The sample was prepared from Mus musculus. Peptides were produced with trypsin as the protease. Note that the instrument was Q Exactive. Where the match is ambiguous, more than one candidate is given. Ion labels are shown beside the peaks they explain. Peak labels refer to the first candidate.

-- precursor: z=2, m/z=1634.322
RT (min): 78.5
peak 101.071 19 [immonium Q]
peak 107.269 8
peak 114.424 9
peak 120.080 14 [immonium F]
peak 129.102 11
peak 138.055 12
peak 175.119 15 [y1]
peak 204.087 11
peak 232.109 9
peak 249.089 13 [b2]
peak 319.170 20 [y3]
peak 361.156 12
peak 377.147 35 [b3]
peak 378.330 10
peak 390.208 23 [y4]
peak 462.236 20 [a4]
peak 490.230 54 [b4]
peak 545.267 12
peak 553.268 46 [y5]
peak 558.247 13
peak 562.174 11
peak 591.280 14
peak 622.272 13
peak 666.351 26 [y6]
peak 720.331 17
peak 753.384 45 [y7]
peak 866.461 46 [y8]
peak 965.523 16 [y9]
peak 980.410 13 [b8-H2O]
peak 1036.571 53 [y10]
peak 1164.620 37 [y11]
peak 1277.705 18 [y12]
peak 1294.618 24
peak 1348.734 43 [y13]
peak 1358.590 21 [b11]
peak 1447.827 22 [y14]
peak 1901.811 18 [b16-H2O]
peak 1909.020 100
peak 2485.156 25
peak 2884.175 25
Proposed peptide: M(ox)TQIMFETFNVPAMYVAIQAVLSLYASGR, very high
Mods: oxidation on M1
Elemental formula: C148H231N35O42S3
Calculated mass: 3266.6178 Da
Cleavages seen: 17 of 28
Neutral mass: 3266.629 Da